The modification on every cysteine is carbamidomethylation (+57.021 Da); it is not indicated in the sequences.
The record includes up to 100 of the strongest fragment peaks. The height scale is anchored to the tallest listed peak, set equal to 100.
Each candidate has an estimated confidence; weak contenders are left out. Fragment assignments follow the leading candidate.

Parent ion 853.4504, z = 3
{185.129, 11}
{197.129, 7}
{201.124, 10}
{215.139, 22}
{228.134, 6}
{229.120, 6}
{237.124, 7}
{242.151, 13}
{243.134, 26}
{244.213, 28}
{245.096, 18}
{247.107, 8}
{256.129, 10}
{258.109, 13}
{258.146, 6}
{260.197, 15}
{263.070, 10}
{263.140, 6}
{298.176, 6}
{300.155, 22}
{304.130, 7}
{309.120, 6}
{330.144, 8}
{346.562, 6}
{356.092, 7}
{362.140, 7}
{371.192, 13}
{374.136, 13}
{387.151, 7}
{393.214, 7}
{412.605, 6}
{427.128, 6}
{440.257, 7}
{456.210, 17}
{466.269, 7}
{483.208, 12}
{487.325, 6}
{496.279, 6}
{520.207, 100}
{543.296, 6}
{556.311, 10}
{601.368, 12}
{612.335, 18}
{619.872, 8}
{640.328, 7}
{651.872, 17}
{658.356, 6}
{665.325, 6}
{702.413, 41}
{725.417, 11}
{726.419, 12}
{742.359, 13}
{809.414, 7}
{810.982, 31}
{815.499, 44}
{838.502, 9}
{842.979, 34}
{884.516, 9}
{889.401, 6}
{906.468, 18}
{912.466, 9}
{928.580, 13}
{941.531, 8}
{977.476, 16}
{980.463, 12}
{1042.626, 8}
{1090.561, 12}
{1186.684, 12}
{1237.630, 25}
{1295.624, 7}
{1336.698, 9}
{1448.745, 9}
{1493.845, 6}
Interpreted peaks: y2 +IK (260.197), y4 +NI (487.325), y5 +N (601.368), y6 +T (702.413), y7 +I (815.499), y8 +I (928.580), y9 +N (1042.626), y11 +SG (1186.684), y13 +DM[Oxidation] (1448.745), b2 +EL (243.134), b6 (742.359), b8 +IG (912.466), y12-H2O^2+ (658.356), b4-H2O (466.269), a2 (215.139), internal EIG (300.155), internal TNN (330.144), internal VDM[Oxidation] (362.140), internal LQE (371.192), internal QEE (387.151)
Proposed peptide: ELLQEEIGVVDM[Oxidation]SGNIITNNIIK
Chance of being right: 99%
Alternative assignments: none
Intensity explained: 31%
Species: Entamoeba histolytica
Precursor neutral mass: 2557.329 Da

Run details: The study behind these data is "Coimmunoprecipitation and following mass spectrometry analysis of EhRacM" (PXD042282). Source species: Entamoeba histolytica HM-1:IMSS. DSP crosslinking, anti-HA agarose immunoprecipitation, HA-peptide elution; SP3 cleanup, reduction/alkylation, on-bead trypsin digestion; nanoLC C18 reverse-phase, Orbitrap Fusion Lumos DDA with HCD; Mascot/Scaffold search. Sample details: strain: HM-1:IMSS; material: trophozoites; genotype: HA-EhRacM overexpression; treatment: DSP crosslinking; medium: BIS medium; extract: anti-HA co-immunoprecipitation eluate. Digestion: trypsin. The peptides were measured on Orbitrap Fusion Lumos.